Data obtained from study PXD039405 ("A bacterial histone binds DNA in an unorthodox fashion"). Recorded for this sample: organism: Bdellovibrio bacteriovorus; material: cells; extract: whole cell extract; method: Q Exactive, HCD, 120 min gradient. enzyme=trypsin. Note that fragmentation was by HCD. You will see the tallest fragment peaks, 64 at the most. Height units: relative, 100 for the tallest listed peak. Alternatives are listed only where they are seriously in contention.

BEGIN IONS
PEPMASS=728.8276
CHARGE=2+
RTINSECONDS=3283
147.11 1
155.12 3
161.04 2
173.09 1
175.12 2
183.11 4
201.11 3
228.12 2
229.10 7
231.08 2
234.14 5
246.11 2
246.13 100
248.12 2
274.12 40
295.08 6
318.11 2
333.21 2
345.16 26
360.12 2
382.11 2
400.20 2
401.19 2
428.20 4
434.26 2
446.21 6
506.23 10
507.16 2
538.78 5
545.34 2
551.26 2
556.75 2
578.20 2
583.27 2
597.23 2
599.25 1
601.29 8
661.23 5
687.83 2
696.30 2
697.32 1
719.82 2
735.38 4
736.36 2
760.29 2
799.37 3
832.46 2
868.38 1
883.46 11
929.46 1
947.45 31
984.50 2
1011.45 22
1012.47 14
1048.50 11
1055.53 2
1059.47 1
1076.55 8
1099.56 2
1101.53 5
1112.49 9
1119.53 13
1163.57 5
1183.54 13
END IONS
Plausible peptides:
#1 C[Carbamidomethyl]IATPDM[Oxidation]M[Oxidation]ATVSK (99%)
Modified residues: carbamidomethylation on C1, oxidation on M7 and oxidation on M8
Precursor error: -0.1 ppm
Bonds covered: 8 of 12
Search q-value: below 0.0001
Source protein: Large ribosomal subunit protein uL1 (rplA, Q6MJ04)
Protein's organism: Bdellovibrio bacteriovorus
Order taken from the database: C1-I2, P5-D6, M7-A9
Peak assignments:
147.11	y1+
234.14	y2+
333.21	y3+
434.26	y4+
799.37	y7+
1011.45	y9+
506.23	y9++
1112.49	y10+
556.75	y10++
1183.54	y11+
274.12	b2+
345.16	b3+
446.21	b4+
735.38	y7-CH4SO+
947.45	y9-CH4SO+
1048.50	y10-CH4SO+
1119.53	y11-CH4SO+
583.27	y11-H2O++
428.20	b4-H2O+
246.13	a2+
719.82	p-H2O++
173.09	internal AT
295.08	internal M[Oxidation]M[Oxidation]
360.12	internal PDM[Oxidation]
507.16	internal PDM[Oxidation]M[Oxidation]